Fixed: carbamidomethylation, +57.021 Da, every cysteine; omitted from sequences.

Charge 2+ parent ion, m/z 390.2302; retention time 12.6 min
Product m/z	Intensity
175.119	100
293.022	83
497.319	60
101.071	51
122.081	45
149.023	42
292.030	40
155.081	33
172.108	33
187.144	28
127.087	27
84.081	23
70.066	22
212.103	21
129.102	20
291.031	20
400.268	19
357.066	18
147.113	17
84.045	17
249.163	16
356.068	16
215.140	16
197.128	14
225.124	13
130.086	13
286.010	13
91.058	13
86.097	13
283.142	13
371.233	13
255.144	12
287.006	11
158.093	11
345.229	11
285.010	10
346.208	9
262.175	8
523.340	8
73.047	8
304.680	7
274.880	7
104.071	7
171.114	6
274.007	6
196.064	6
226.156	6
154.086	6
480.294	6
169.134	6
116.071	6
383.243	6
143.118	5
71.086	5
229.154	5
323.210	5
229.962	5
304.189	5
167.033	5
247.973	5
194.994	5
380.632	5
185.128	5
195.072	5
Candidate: PGQPPKR (confidence 60%) / another sequence or form (confidence 40%)
Fragment ions:
mz,ion
70.066,imm. P
84.045,imm. Q-NH3
84.081,imm. K-NH3
101.071,imm. Q
127.087,a(2)
155.081,b(2)
158.093,y(1)-NH3
175.119,y(1)
249.163,y(4)^2+
255.144,a(3)
283.142,b(3)
304.680,y(5)-NH3^2+
323.210,internal PPK
383.243,y(3)-NH3
400.268,y(3)
480.294,y(4)-NH3
497.319,y(4)

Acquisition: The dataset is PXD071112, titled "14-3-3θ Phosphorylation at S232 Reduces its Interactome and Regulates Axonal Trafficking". The sample derives from Mus musculus. The study asks how phosphorylation of 14-3-3θ at S232 changes its protein interactome in mouse brain. It uses affinity purification-mass spectrometry of 14-3-3θ from cortex of Emx1-Cre conditional knock-in mice carrying the non-phosphorylatable S232A or the phosphomimetic S232D mutation, compared with Cre controls. Samples were run in two batches: males in the first and females in the second. Recorded for this sample: material: cerebral cortex; genotype: 14-3-3θ S232A knock-in; sex: male; time: 3 months of age; extract: anti-14-3-3θ immunoprecipitation. Digestion protease: trypsin. Data were collected with HCD fragmentation on LTQ Orbitrap Velos.